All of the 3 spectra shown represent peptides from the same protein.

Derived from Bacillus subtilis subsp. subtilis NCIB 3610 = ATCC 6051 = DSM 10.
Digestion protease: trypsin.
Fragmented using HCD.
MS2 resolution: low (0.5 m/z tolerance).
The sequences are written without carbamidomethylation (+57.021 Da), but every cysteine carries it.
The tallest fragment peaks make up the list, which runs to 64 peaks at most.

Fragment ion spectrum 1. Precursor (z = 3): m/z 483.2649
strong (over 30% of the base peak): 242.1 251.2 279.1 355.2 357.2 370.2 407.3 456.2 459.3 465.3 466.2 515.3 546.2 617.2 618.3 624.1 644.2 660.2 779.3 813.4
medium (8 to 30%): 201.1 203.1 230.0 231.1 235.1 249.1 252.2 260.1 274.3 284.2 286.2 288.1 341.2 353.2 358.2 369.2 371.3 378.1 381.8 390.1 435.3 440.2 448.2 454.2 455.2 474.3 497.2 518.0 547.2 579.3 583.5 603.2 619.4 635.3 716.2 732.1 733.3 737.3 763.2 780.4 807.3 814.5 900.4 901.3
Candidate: GIDYVSPVASAQIK [very strong, 99%]
Peak identities: 230.0 (y4 2+) | 242.1 (y2-H2O) | 260.1 (y2) | 286.2 (b3) | 370.2 (y3-H2O) | 407.3 (y8 2+) | 459.3 (y4) | 546.2 (y5) | 617.2 (y6) | 635.3 (b6) | 716.2 (y7) | 813.4 (y8) | 814.5 (y8 13C) | 900.4 (y9)

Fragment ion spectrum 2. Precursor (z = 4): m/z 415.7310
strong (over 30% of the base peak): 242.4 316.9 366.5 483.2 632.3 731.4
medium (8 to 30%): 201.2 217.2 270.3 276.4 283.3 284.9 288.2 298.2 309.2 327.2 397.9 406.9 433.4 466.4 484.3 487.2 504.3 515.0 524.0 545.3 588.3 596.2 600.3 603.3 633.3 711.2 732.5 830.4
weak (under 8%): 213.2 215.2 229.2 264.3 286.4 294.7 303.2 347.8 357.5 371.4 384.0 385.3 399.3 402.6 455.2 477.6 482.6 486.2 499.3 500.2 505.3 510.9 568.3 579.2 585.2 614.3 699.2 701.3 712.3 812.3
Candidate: ETNRIDTVVSELRK [very strong, 99%]
Peak identities: 303.2 (y2) | 316.9 (a3 or y5 2+) | 327.2 (b3-H2O) | 366.5 (y6 2+) | 406.9 (b7-H2O 2+ or y7-H2O 2+) | 466.4 (y8 2+) | 483.2 (b4-H2O) | 484.3 (b4-H2O 13C) | 515.0 (b9 2+ or y9-H2O 2+) | 524.0 (y9 2+) | 545.3 (y4) | 596.2 (b5-H2O) | 632.3 (y5) | 633.3 (y5 13C) | 711.2 (b6-H2O) | 731.4 (y6) | 732.5 (y6 13C) | 830.4 (b7 or y7)

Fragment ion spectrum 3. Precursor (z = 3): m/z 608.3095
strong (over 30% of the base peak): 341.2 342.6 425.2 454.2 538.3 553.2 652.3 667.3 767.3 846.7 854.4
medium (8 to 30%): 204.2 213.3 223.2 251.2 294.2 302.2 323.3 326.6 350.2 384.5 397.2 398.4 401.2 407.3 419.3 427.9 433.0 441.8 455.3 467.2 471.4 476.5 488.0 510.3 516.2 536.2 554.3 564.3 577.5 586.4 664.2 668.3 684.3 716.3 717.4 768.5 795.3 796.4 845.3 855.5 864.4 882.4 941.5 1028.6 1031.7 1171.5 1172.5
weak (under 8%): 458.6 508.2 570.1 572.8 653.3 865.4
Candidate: MGVHIEQSSSDVVIHGK [very strong, 99%]
Peak identities: 204.2 (y2) | 213.3 (b4 2+) | 341.2 (y3) | 398.4 (b7 2+) | 425.2 (b4) | 427.9 (y8 2+) | 441.8 (b8 2+) | 454.2 (y4) | 455.3 (y4 13C) | 471.4 (y9 2+) | 510.3 (a5) | 536.2 (y5-NH3) | 538.3 (b5) | 553.2 (y5) | 554.3 (y5 13C) | 586.4 (b11 2+) | 652.3 (y6) | 653.3 (y6 13C) | 667.3 (b6) | 668.3 (b6 13C) | 767.3 (y7) | 795.3 (b7) | 796.4 (b7 13C) | 846.7 (y16 2+) | 854.4 (y8) | 855.5 (y8 13C) | 864.4 (b8-H2O) | 882.4 (b8) | 941.5 (y9) | 1028.6 (y10) | 1171.5 (b11) | 1172.5 (b11 13C)

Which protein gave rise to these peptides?
3-phosphoshikimate 1-carboxyvinyltransferase (aroA, P20691).

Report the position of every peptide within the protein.
MGVHIEQSSSDVVIHGK (57-73), GIDYVSPVASAQIK (155-168), ETNRIDTVVSELRK (340-353).

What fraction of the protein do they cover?
Out of 428 residues, 45; that is 11%.